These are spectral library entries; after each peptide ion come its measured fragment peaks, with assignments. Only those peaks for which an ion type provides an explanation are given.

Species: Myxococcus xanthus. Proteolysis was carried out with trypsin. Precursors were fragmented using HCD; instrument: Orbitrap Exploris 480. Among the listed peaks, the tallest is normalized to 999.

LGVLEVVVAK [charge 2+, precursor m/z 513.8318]
'270.181','355' = b3+;
'298.213','32' = internal-VVV;
'317.218','214' = y3+;
'328.188','93' = internal-EVV;
'342.202','122' = internal-VLE;
'379.246','64' = y7++;
'416.287','168' = y4+;
'427.255','45' = internal-EVVV;
'441.272','157' = internal-VLEV;
'611.381','61' = b6+;
'626.389','56' = y6-H2O+;
'644.397','673' = y6+;
'739.476','26' = y7-H2O+;
'757.482','999' = y7+;
'856.550','208' = y8+;
'913.571','681' = y9+
Certainty: almost certain, 99%

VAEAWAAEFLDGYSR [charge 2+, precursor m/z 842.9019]
'258.124','143' = internal-AW;
'262.151','88' = y2+;
'272.125','209' = internal-AEA;
'300.156','323' = b3+;
'329.161','84' = internal-AWA;
'369.156','46' = internal-EAW-H2O;
'371.192','294' = b4+;
'387.167','55' = internal-EAW;
'458.203','127' = internal-AEAW;
'482.235','431' = y4+;
'557.273','133' = b5+;
'597.261','210' = y5+;
'628.308','139' = b6+;
'699.342','80' = b7+;
'710.348','199' = y6+;
'828.392','53' = b8+;
'857.420','333' = y7+;
'986.456','393' = y8+;
'1057.489','875' = y9+;
'1128.531','999' = y10+;
'1314.609','515' = y11+;
'1385.645','197' = y12+;
'1514.684','91' = y13+
Certainty: almost certain, 99%

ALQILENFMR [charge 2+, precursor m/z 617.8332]
'306.158','67' = y2+;
'313.187','561' = b3+;
'355.231','49' = internal-LQI;
'405.202','58' = y6++;
'426.273','84' = b4+;
'453.229','96' = y3+;
'516.766','322' = y8-H2O++;
'567.271','281' = y4+;
'696.314','539' = y5+;
'809.396','999' = y6+;
'922.479','823' = y7+;
'1033.518','172' = y8-NH3+;
'1050.544','357' = y8+
Certainty: almost certain, 99%